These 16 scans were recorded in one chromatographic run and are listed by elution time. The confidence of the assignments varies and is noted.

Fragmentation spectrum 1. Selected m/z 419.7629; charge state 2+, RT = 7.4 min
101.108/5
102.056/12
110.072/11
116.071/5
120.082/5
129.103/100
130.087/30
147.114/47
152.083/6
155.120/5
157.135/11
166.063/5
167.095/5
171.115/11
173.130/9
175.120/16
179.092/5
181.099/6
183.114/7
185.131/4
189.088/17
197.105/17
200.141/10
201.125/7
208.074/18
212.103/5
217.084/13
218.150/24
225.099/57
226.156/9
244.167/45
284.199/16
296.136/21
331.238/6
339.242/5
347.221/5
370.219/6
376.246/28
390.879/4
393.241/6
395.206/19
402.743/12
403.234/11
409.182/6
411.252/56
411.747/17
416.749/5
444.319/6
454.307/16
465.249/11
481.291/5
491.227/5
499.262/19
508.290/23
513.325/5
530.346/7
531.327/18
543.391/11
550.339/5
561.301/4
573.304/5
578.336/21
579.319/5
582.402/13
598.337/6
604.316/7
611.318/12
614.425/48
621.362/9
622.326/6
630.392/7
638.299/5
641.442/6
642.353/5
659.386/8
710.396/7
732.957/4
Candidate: SHAVLLAK, 99%
Precursor error: +4.8 ppm
Annotation: 101.11 K immonium | 110.07 H immonium | 129.10 y1-H2O | 130.09 y1-NH3 | 147.11 y1 | 197.11 a2 | 200.14 y2-H2O | 201.13 y2-NH3 | 218.15 y2 | 225.10 b2 | 284.20 int AVL | 296.14 b3 | 331.24 y3 | 376.25 y7++ | 395.21 b4 | 411.25 parent-NH3++ | 444.32 y4 | 508.29 b5 | 543.39 y5 | 614.43 y6

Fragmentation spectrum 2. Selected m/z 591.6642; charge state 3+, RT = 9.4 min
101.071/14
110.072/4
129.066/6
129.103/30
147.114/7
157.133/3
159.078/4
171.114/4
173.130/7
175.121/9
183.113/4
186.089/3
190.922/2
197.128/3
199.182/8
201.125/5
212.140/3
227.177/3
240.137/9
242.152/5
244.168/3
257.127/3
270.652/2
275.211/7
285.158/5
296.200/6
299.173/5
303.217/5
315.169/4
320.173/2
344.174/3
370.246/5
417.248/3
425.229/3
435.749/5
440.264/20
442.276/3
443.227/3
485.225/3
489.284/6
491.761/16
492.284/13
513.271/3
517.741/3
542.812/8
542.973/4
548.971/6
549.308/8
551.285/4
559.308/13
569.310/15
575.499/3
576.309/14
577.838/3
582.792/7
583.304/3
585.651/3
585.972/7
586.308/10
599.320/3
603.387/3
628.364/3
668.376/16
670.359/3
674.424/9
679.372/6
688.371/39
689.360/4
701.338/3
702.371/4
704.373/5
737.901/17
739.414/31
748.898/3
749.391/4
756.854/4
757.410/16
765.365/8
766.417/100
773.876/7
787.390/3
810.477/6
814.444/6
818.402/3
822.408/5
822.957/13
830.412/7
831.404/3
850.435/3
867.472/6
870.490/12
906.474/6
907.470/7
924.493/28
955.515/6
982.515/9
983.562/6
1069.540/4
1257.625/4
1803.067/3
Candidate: GALGVSDRGNTAASQLKK, 99%
Precursor error: +9.4 ppm
Annotation: 101.07 a2 | 129.07 b2 | 129.10 y1-H2O | 147.11 y1 | 242.15 b3 | 275.21 y2 | 299.17 b4 | 370.25 int QLK | 603.39 y5 | 674.42 y6 | 679.37 y13-H2O++ | 688.37 y13++ | 737.90 y14++ | 757.41 y15-H2O++ | 766.42 y15++ | 814.44 y16-NH3++ | 822.96 y16++ | 1257.63 b14
Likely interfering peptide: ASVGQAVEPAPR, charge 2, m/z 591.32; its peaks: 159.08 b2 | 175.12 y1 | 315.17 b4 | 440.26 y4 | 443.23 b5 | 569.31 y5 | 668.38 y6 | 739.41 y7 | 867.47 y8 | 924.49 y9

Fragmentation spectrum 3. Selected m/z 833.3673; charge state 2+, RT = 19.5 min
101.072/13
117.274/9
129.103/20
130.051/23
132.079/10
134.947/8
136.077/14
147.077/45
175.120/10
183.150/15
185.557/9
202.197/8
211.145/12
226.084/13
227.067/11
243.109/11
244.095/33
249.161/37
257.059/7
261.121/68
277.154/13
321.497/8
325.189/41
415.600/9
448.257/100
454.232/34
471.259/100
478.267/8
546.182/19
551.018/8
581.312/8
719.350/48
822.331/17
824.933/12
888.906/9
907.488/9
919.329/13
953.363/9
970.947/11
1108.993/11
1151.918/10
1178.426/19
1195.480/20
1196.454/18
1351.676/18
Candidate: YISDNNDMNQPLNQ, 90%
Precursor error: +6.0 ppm
Annotation: 101.07 Q immonium | 130.05 y1-NH3 | 136.08 Y immonium | 147.08 y1 | 183.15 int PL-CO | 211.15 int PL | 243.11 y2-H2O | 244.10 y2-NH3 | 249.16 a2 | 261.12 y2 | 277.15 b2 | 325.19 int PLN | 454.23 y4-NH3 | 471.26 y4 | 822.33 b7 | 953.36 b8 | 1195.48 b10

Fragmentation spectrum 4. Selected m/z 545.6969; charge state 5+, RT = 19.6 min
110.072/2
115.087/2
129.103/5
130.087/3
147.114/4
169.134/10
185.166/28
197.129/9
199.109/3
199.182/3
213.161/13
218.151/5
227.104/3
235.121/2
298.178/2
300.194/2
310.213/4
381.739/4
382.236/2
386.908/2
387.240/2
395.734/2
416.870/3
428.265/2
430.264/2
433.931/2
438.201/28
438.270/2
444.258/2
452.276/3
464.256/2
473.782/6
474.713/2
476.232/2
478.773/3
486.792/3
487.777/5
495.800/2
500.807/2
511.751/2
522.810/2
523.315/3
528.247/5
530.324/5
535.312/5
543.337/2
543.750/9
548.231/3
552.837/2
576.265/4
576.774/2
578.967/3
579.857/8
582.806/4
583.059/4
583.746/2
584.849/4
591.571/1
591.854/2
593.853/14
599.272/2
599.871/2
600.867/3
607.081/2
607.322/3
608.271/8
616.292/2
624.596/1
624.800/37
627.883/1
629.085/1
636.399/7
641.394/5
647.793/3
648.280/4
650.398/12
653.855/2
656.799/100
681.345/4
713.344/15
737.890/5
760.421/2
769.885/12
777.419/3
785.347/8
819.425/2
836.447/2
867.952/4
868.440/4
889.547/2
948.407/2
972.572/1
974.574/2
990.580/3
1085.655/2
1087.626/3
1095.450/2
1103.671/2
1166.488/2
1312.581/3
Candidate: LVSPHGGKLTPVLLPESERADYM(ox)AK, 99%
Precursor error: +6.0 ppm
Annotation: 110.07 H immonium | 129.10 y1-H2O | 130.09 y1-NH3 | 147.11 y1 | 169.13 int PV-CO | 185.17 a2 | 197.13 int PV | 199.11 int TP | 213.16 b2 | 218.15 y2 | 227.10 int PE | 235.12 int PH | 298.18 int TPV | 300.19 b3 | 310.21 int PVL | 433.93 b13+++ | 438.20 y11+++ | 464.26 y4-CH4SO | 486.79 b10-H2O++ | 495.80 b10++ | 511.75 y9-CH4SO++ | 528.25 y4 | 535.31 b11-H2O++ | 543.75 y9++ | 578.97 y15+++ | 584.85 b12-H2O++ | 593.85 b12++ | 599.27 y10-H2O++ | 608.27 y10++ | 624.80 y11-CH4SO++ | 641.39 b13-H2O++ | 647.79 y11-H2O++ | 648.28 y11-NH3++ | 650.40 b13++ | 656.80 y11++ | 681.35 y12-CH4SO++ | 713.34 y12++ | 737.89 y13-CH4SO++ | 769.89 y13++ | 819.43 y14++ | 836.45 b23+++ | 867.95 y15++ | 972.57 b10-H2O | 990.58 b10 | 1087.63 b11 | 1312.58 y11

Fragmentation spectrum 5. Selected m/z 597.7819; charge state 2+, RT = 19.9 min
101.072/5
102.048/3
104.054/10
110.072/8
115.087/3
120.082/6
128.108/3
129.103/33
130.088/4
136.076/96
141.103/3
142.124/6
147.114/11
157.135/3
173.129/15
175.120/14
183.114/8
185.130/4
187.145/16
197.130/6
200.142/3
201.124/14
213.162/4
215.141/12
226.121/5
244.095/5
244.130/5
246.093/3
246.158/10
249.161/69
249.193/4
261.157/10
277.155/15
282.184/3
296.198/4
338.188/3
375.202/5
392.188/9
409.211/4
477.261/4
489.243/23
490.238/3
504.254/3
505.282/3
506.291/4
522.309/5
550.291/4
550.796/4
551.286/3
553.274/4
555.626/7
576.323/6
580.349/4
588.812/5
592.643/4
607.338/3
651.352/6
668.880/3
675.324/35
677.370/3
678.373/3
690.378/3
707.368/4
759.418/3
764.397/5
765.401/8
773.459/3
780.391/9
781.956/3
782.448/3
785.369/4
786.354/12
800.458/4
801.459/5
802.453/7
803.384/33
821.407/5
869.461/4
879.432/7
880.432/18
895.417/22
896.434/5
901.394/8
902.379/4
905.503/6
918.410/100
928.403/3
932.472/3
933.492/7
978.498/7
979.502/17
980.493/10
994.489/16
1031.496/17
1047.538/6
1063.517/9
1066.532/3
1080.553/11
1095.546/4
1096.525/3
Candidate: YLDQWNEAR, 99%
Precursor error: +2.3 ppm
Annotation: 101.07 Q immonium | 136.08 Y immonium | 175.12 y1 | 244.10 int DQ | 246.16 y2 | 249.16 a2 | 277.16 b2 | 375.20 y3 | 392.19 b3 | 489.24 y4 | 675.32 y5 | 785.37 y6-H2O | 786.35 y6-NH3 | 803.38 y6 | 901.39 y7-NH3 | 918.41 y7 | 1031.50 y8

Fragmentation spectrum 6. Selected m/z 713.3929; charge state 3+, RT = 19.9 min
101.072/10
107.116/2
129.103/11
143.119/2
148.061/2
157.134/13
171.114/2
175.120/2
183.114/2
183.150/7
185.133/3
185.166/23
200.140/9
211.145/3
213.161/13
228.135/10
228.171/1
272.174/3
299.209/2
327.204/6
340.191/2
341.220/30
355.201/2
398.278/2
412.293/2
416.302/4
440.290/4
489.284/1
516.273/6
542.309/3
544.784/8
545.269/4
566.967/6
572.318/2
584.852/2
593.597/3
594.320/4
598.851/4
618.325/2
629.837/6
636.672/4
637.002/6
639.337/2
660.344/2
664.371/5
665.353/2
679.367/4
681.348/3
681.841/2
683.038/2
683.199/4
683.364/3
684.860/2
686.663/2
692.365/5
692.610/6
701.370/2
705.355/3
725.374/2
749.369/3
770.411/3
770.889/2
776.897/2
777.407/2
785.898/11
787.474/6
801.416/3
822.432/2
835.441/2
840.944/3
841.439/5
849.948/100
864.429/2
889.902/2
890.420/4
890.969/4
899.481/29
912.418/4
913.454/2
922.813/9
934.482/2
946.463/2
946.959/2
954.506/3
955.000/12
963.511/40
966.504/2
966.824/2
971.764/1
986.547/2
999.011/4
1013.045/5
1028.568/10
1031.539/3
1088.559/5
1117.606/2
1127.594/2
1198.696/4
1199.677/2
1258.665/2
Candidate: IVQVPSNERGGVDLEELRK, 90%
Precursor error: +3.6 ppm
Annotation: 101.07 Q immonium | 129.10 y1-H2O | 185.17 a2 | 200.14 y3-NH3++ | 213.16 b2 | 228.14 int VQ | 327.20 int VQV | 341.22 b3 | 412.29 a4 | 416.30 y3 | 440.29 b4 | 692.37 y12-NH3++ | 787.47 y6 | 801.42 y14++ | 840.94 y15-H2O++ | 841.44 y15-NH3++ | 849.95 y15++ | 890.97 y16-NH3++ | 899.48 y16++ | 954.51 y17-H2O++ | 955.00 y17-NH3++ | 963.51 y17++ | 1013.05 y18++

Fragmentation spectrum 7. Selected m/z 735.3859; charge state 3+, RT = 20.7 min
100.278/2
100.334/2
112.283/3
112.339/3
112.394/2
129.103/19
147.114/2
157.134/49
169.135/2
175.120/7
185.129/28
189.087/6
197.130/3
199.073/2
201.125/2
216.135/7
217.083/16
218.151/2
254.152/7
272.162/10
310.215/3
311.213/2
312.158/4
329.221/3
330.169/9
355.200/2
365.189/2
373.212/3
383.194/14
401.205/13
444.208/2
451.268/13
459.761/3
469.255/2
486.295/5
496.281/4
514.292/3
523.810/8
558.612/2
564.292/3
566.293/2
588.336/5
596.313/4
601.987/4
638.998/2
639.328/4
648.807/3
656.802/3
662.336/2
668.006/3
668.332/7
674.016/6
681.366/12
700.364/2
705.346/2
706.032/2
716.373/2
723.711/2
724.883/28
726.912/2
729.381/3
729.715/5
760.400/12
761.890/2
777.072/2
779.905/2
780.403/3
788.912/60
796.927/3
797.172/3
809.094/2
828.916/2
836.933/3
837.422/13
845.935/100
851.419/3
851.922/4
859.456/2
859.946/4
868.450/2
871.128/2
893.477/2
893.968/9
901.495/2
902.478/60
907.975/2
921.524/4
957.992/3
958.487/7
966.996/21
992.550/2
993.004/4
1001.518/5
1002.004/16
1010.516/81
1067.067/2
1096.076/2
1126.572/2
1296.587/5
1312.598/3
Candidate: ALSELNGASGEEKPVRDYLR, 99%
Precursor error: +5.7 ppm
Annotation: 157.13 a2 | 169.14 int PV-CO | 175.12 y1 | 185.13 b2 | 189.09 int SE-CO | 197.13 int PV | 199.07 int SE-H2O | 201.13 int LS | 217.08 int SE | 254.15 b3-H2O | 272.16 b3 | 312.16 int LSE-H2O | 330.17 int LSE | 355.20 int EKP | 373.21 a4 | 383.19 b4-H2O | 401.21 b4 | 444.21 int SELN | 451.27 y3 | 459.76 y7++ | 486.30 a5 | 496.28 b5-H2O | 514.29 b5 | 523.81 y8++ | 566.29 y4 | 588.34 y9++ | 668.33 b7-NH3 | 674.02 y18+++ | 681.37 y11++ | 716.37 y12-NH3++ | 724.88 y12++ | 729.38 parent-H2O+++ | 729.72 parent-NH3+++ | 760.40 y13++ | 779.91 y14-H2O++ | 780.40 y14-NH3++ | 788.91 y14++ | 836.93 y15-H2O++ | 837.42 y15-NH3++ | 845.94 y15++ | 893.48 y16-H2O++ | 893.97 y16-NH3++ | 901.50 y7-NH3 | 902.48 y16++ | 957.99 y17-H2O++ | 958.49 y17-NH3++ | 967.00 y17++ | 1001.52 y18-H2O++ | 1002.00 y18-NH3++ | 1010.52 y18++ | 1067.07 y19++

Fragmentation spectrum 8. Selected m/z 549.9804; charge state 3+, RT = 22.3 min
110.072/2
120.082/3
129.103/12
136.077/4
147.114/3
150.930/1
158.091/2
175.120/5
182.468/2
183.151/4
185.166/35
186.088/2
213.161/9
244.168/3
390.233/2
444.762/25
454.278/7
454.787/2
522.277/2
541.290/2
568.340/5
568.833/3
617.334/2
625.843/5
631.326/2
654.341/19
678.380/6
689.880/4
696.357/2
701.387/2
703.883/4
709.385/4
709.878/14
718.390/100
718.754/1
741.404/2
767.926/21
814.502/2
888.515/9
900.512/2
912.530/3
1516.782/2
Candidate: LVGQDLDSFRRLTK, 99%
Precursor error: +5.4 ppm
Annotation: 120.08 F immonium | 129.10 y1-H2O | 147.11 y1 | 185.17 a2 | 186.09 int GQ | 213.16 b2 | 454.28 y7++ | 568.34 y9++ | 617.33 y10-NH3++ | 625.84 y10++ | 689.88 y11++ | 709.39 y12-H2O++ | 709.88 y12-NH3++ | 718.39 y12++ | 767.93 y13++

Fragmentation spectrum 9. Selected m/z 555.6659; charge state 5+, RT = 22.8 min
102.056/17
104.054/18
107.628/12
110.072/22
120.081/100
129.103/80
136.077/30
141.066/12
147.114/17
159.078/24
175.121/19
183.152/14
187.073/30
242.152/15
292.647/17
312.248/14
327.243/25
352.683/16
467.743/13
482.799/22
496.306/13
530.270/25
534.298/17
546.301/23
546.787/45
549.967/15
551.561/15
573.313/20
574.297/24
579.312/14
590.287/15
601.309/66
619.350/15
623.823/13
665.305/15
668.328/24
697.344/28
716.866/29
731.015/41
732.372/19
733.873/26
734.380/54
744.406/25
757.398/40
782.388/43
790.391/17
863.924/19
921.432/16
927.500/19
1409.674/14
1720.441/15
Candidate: SRATNAFGENYMETHNDVLEKYGK, 90%
Precursor error: +5.9 ppm
Annotation: 102.06 E immonium | 104.05 M immonium | 110.07 H immonium | 120.08 F immonium | 129.10 y1-H2O | 136.08 Y immonium | 147.11 y1 | 292.65 b6-NH3++ | 467.74 y8-NH3++ | 530.27 b5 | 534.30 int LEKY | 573.31 a6 | 601.31 b6 | 716.87 y12++ | 782.39 y13++ | 863.92 y14++

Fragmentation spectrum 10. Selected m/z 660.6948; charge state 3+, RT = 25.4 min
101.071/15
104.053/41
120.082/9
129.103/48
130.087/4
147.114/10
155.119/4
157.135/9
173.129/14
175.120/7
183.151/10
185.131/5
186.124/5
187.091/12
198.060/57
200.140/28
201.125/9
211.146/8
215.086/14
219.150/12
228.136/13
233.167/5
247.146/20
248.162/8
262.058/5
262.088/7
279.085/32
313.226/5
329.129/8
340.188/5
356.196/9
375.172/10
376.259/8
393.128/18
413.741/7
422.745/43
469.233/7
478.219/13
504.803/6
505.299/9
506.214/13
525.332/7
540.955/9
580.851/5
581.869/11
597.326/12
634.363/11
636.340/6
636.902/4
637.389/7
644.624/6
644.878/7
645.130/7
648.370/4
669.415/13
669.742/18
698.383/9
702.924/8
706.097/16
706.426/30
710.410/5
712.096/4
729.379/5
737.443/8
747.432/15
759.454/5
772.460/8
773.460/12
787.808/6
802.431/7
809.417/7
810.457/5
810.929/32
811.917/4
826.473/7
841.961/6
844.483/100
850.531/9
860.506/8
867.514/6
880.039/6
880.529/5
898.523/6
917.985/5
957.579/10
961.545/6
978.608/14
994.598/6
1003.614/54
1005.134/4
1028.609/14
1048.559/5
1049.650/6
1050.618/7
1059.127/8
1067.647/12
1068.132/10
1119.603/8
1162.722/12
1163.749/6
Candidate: VFIPEELNEDHLQLKR, 60%
Annotation: 101.07 Q immonium | 120.08 F immonium | 175.12 y1 | 200.14 y3-NH3++ | 219.15 a2 | 247.15 b2 | 810.93 y13++

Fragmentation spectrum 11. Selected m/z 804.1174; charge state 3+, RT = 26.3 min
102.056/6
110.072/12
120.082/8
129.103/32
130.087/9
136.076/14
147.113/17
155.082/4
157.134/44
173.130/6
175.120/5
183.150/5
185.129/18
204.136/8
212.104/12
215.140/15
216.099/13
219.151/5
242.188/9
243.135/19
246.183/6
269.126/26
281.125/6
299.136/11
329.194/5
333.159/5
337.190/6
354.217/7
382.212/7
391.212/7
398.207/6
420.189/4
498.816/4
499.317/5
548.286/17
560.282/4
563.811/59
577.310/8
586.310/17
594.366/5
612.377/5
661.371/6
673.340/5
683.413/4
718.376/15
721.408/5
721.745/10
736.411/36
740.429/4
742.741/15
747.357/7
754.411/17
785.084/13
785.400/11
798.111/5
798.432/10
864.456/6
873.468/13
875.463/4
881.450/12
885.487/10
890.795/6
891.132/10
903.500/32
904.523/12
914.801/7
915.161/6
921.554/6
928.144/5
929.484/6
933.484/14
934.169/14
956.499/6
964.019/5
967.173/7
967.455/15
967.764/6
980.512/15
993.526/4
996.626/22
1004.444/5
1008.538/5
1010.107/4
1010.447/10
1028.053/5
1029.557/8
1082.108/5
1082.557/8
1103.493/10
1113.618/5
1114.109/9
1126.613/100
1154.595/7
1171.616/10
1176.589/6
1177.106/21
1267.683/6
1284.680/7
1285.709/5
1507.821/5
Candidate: ELLKQAGYPNGLPGVHPMVYVK, 90%
Precursor error: +17.6 ppm
Annotation: 102.06 a1 | 110.07 H immonium | 129.10 y1-H2O | 130.09 y1-NH3 | 136.08 Y immonium | 147.11 y1 | 155.08 int PG | 212.10 int PN | 215.14 a2 | 242.19 int LK | 243.14 b2 | 246.18 y2 | 269.13 int PNG | 382.21 int PNGL | 391.21 int PGVH | 420.19 int QAGY | 563.81 y10++ | 577.31 b11-H2O++ | 586.31 b11++ | 594.37 b5-H2O | 612.38 b5 | 683.41 b6 | 736.41 y6 | 740.43 b7 | 754.41 y14++ | 798.11 parent-H2O+++ | 798.43 parent-NH3+++ | 864.46 y16++ | 873.47 y7 | 885.49 b8-H2O | 903.50 b8 | 1028.05 y19++ | 1029.56 y9 | 1126.61 y10 | 1154.60 b11-NH3 | 1171.62 b11 | 1267.68 b12-NH3 | 1507.82 y14

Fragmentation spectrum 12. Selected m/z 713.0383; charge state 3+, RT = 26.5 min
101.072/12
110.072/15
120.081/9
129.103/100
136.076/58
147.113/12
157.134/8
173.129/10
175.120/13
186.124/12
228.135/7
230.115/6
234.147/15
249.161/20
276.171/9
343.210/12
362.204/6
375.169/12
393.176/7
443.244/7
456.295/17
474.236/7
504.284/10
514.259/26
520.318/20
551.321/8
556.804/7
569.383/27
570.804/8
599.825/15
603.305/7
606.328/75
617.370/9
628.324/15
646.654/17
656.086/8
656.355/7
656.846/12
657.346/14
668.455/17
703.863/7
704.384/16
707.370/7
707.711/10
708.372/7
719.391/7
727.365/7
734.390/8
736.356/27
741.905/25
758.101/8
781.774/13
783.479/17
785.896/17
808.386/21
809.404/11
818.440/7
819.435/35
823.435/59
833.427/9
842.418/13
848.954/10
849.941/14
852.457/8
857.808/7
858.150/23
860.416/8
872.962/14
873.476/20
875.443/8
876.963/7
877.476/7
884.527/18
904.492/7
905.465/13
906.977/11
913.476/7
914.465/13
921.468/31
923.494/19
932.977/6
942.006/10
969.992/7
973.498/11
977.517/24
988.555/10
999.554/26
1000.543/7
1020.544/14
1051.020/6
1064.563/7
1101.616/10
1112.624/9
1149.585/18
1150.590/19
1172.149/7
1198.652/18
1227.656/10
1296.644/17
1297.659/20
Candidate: AGYTVYGINPKLQEIEGER, 99%
Precursor error: +3.7 ppm
Annotation: 101.07 a2 | 136.08 Y immonium | 175.12 y1 | 375.17 b4-H2O | 393.18 b4 | 474.24 b5-H2O | 599.83 y10++ | 603.31 y5 | 656.85 y11++ | 657.35 y11++ M+1 | 704.38 y12-H2O++ | 707.37 parent-NH3+++ | 741.91 y13++ | 823.44 y14++ | 860.42 y7 | 872.96 y15++ | 923.49 y16++ | 973.50 y8 | 1198.65 y10
Likely interfering peptide: KFEVLSDPFQSK, charge 2, m/z 712.87; its peaks: 147.11 y1 | 234.15 y2 | 276.17 b2 | 362.20 y3 | 504.28 b4 | 606.33 y5 | 617.37 b5 | 808.39 y7 | 921.47 y8 | 1020.54 y9 | 1149.59 y10 | 1296.64 y11

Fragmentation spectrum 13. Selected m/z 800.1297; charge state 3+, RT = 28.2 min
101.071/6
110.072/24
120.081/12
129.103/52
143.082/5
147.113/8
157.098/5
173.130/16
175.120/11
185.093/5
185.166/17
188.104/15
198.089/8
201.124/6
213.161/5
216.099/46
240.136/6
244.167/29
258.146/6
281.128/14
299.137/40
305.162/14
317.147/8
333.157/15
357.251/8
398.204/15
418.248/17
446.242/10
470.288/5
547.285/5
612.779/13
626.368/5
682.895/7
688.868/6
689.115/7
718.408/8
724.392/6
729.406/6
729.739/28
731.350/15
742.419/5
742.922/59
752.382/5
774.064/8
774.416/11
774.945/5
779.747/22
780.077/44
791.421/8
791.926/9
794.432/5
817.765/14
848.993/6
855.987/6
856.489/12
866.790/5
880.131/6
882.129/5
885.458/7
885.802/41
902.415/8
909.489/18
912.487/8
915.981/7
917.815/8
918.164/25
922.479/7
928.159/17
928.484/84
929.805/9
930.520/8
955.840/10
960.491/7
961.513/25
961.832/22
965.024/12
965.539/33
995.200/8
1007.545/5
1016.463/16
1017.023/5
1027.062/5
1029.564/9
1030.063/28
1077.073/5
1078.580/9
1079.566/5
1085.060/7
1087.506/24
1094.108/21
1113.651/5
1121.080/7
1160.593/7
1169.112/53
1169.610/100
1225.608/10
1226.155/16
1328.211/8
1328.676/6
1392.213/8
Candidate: IVKEAFYIAGSGRPGPVAIDLPK, 90%
Precursor error: +10.5 ppm
Annotation: 120.08 F immonium | 129.10 y1-H2O | 147.11 y1 | 185.17 a2 | 213.16 b2 | 244.17 y2 | 357.25 y3 | 418.25 y8-NH3++ | 729.41 y21+++ | 855.99 y17++ | 856.49 y17++ M+1 | 1029.56 y20++

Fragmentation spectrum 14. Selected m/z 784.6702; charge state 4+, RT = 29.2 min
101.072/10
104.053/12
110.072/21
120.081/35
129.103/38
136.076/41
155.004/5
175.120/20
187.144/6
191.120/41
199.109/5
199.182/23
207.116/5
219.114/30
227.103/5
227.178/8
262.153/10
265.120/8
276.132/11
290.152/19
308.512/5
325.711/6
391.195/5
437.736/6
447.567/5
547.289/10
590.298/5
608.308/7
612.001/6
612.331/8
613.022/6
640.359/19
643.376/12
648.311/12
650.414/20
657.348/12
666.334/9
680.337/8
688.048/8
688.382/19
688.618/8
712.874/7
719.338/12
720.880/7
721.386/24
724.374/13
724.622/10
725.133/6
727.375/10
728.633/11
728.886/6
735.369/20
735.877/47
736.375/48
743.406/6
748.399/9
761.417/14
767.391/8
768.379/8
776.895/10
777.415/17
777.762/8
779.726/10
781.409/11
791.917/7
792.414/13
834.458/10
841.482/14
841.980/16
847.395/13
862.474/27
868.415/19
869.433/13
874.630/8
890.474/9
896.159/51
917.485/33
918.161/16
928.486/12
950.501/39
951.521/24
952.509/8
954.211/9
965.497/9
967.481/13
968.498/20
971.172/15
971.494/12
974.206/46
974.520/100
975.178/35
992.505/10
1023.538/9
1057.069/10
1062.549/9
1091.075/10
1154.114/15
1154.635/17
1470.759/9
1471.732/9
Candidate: LIQGGETKEYLAHLIPEGGYNAMPKLHR, 90%
Precursor error: +5.8 ppm
Annotation: 101.07 Q immonium | 104.05 M immonium | 110.07 H immonium | 136.08 Y immonium | 175.12 y1 | 199.18 a2 | 227.18 b2 | 325.71 y5++ | 650.41 y5 | 720.88 b13++ | 735.37 y13++ | 777.42 b14++ | 791.92 y14++ | 792.41 y14++ M+1 | 952.51 y17++

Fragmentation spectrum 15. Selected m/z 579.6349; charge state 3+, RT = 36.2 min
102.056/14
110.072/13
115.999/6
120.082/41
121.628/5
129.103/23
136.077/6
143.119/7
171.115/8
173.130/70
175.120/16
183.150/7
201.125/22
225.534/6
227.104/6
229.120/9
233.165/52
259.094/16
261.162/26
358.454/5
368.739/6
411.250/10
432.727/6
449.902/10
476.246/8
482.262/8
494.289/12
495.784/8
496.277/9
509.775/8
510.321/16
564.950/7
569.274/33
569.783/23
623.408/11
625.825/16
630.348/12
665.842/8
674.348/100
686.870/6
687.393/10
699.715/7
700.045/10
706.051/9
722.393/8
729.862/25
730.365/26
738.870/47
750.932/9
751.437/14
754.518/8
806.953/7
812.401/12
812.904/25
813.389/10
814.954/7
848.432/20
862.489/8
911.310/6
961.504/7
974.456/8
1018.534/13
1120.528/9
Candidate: LFEPIWNDLDRYR, 99%
Precursor error: +8.4 ppm
Annotation: 102.06 E immonium | 120.08 F immonium | 136.08 Y immonium | 175.12 y1 | 201.13 int DL-CO | 227.10 int EP | 229.12 int DL | 233.17 a2 | 261.16 b2 | 449.90 y10+++ | 476.25 y7++ | 494.29 y3 | 569.27 y8++ | 625.83 y9++ | 665.84 y10-NH3++ | 674.35 y10++ | 722.39 y5 | 729.86 y11-H2O++ | 730.37 y11-NH3++ | 738.87 y11++ | 812.40 y12++ | 1120.53 y8-NH3

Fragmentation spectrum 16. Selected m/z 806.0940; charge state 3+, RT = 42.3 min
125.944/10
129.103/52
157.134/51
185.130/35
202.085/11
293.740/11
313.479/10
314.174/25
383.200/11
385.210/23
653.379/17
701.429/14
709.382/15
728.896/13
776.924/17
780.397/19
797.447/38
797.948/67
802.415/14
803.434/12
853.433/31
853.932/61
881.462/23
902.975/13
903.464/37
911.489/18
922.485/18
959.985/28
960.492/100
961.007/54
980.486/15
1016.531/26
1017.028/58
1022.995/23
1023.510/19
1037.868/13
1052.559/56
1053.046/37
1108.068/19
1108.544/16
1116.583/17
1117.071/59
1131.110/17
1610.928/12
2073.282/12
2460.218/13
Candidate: ALEALNVFLAESGLRAGERDDLG, 90%
Precursor error: +8.6 ppm
Annotation: 157.13 a2 | 185.13 b2 | 314.17 b3 | 385.21 b4 | 853.43 y16++ | 853.93 y16++ M+1 | 902.98 y17++ | 959.99 y18++ | 1016.53 y19++ | 1017.03 y19++ M+1 | 1108.07 y21-NH3++ | 1116.58 y21++

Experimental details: This one is from Acididesulfobacillus acetoxydans. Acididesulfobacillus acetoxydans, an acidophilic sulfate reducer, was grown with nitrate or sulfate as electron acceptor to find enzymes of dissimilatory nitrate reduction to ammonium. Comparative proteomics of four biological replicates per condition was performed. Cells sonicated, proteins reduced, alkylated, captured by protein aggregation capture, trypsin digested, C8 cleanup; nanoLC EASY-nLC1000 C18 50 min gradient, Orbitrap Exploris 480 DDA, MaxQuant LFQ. Sample details: strain: DSM 29876; material: cells; medium: anoxic basal medium with glycerol and yeast extract; time: mid-exponential phase; treatment: sulfate as electron acceptor (20 mM sulfate). Protease for the digest: trypsin. Acquisition details: instrument Orbitrap Exploris 480, fragmentation HCD.